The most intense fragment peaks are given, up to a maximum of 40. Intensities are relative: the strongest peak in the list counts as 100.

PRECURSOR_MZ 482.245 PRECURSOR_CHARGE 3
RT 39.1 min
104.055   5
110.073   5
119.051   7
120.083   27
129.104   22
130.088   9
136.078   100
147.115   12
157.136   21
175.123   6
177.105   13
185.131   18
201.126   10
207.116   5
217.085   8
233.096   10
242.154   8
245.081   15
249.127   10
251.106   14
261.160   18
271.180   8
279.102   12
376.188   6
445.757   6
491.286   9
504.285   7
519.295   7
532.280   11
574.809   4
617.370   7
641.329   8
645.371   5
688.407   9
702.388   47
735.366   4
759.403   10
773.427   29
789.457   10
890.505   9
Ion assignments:
147.12: y(1)+
261.16: y(2)+
376.19: y(3)+
504.29: y(4)+
617.37: y(5)+
688.41: y(6)+
789.46: y(7)+
890.51: y(8)+
445.76: y(8)++
519.30: y(9)++
641.33: y(11)++
279.10: b(2)+
129.10: y(1)-H2O+
130.09: y(1)-NH3+
574.81: y(10)-H2O++
251.11: a(2)+
157.14: int. AL-CO
185.13: int. AL
217.09: int. DE-CO
245.08: int. DE
249.13: int. FT
120.08: immonium F
136.08: immonium Y
Best candidate: YDEFTTALKDNK (99%)
Formula: C64H97N15O23; Explained intensity: 65%; Cleavages seen: 11 of 11; Measured neutral mass: 1443.713 Da; Residues whose order the peaks leave open: none

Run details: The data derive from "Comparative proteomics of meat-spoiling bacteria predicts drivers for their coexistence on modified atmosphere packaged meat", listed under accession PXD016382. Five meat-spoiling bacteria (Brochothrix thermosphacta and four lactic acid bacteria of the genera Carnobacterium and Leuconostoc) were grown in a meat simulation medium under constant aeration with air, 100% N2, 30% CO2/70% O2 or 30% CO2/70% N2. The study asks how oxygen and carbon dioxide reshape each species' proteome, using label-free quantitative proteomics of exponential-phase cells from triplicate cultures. Conditions of this sample: material: bacterial cells; medium: meat simulation medium; time: exponential growth phase. Peptides were produced with trypsin as the protease. Spectra from Q Exactive HF-X, fragmentation method HCD.